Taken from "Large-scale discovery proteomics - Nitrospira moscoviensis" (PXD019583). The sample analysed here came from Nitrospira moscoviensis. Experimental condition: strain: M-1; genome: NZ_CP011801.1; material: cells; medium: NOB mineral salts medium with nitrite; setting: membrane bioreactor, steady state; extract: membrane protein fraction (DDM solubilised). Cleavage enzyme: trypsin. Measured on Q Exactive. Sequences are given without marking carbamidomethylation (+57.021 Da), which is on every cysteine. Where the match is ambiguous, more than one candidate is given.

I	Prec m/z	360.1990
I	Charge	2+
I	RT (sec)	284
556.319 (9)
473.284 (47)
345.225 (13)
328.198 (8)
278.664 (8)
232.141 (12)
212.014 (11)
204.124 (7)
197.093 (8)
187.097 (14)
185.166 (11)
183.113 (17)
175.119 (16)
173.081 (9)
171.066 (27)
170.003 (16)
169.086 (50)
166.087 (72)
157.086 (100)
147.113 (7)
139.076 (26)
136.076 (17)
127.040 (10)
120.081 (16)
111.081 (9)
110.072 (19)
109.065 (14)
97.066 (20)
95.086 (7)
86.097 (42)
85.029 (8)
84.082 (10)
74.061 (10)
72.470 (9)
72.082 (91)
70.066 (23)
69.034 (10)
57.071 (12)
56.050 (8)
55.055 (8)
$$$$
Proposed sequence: VM(+15.99)GALGR, probability 99%
Modifications: oxidation on M2
Formula: C29H54N10O9S
Calculated mass: 718.3796 Da
Mass error: +5.3 ppm
Intensity explained: 31%
From protein: Arginine biosynthesis bifunctional protein ArgJ (argJ, A0A0K2GBD1)
Taxon: Nitrospira moscoviensis
Residues the ladder does not order: V1-M2, G3-A4
Peak annotations: 72.082 (V immonium); 86.097 (L/I immonium); 175.119 (y1); 183.113 (b2-64); 232.141 (y2); 328.198 (y3-17); 345.225 (y3); 473.284 (y5); 556.319 (y6-64)